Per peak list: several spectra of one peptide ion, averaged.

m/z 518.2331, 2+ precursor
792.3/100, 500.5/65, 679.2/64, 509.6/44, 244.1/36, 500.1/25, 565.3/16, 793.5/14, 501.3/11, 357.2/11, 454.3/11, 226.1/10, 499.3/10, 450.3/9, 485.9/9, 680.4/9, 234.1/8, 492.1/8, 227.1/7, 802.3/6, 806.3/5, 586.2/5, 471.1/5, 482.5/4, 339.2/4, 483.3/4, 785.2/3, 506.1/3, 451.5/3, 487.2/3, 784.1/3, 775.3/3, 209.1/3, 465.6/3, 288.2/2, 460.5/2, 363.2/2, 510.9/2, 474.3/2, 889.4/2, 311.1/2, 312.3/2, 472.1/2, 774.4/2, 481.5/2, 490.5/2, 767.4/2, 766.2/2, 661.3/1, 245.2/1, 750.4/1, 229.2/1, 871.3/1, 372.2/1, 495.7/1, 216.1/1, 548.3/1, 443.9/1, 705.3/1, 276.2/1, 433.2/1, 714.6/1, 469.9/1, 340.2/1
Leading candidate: DQLNDSESK (prob. 0.99)
Mods: none | Elemental formula: C40H66N12O20 | Calculated mass: 1034.4516 Da | Backbone bonds with an ion: 7 of 8 | Protein: Uncharacterized protein C458.02c (SPAC458.02c, Q9P3W6) | Taxon: Schizosaccharomyces pombe
Assignments:
792.3/100 y7, 500.5/65 unknown, 679.2/64 y6, 509.6/44 prec-H2O++, 244.1/36 b2, 500.1/25 unknown, 565.3/16 y5, 793.5/14 unknown, 501.3/11 unknown, 357.2/11 b3, 454.3/11 b4-NH3, 226.1/10 b2-H2O, 499.3/10 unknown, 450.3/9 y4, 485.9/9 unknown, 680.4/9 unknown, 234.1/8 y2, 492.1/8 unknown, 227.1/7 unknown, 802.3/6 b7, 806.3/5 unknown, 586.2/5 b5, 471.1/5 b4, 482.5/4 unknown, 339.2/4 b3-H2O, 483.3/4 unknown, 785.2/3 b7-NH3, 506.1/3 unknown, 451.5/3 unknown, 487.2/3 unknown, 784.1/3 unknown, 775.3/3 y7-NH3, 209.1/3 unknown, 465.6/3 unknown, 288.2/2 unknown, 460.5/2 unknown, 363.2/2 y3, 510.9/2 unknown, 474.3/2 unknown, 889.4/2 b8, 311.1/2 unknown, 312.3/2 unknown, 472.1/2 b4 isotope, 774.4/2 unknown, 481.5/2 unknown, 490.5/2 unknown, 767.4/2 unknown, 766.2/2 unknown, 661.3/1 unknown, 245.2/1 unknown, 750.4/1 unknown, 229.2/1 unknown, 871.3/1 unknown, 372.2/1 unknown, 495.7/1 unknown, 216.1/1 unknown, 548.3/1 unknown, 443.9/1 unknown, 705.3/1 unknown, 276.2/1 unknown, 433.2/1 unknown, 714.6/1 unknown, 469.9/1 unknown, 340.2/1 unknown

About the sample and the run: Taxon: Schizosaccharomyces pombe. MS/MS fragmentation: CID. Fragments were measured at unit resolution, so match them within 0.5 m/z.